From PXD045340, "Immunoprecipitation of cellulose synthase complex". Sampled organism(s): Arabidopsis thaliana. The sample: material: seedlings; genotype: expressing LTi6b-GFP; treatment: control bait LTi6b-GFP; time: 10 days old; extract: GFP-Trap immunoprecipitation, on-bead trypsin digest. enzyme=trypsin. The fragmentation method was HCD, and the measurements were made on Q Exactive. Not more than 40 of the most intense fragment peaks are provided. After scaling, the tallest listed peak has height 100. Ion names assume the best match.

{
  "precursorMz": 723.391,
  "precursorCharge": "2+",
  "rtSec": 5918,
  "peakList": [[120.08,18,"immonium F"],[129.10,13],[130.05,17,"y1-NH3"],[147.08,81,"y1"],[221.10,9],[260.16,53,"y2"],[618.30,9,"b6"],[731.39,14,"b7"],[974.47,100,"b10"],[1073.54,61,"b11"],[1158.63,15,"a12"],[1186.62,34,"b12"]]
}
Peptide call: RAEGGFLGADVILQ
Confidence: 90%
Formula: C64H104N18O20 | Calculated monoisotopic mass: 1444.7674 Da | Share of listed intensity explained: 95% | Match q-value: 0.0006 | Specificity: one end was not made by the enzyme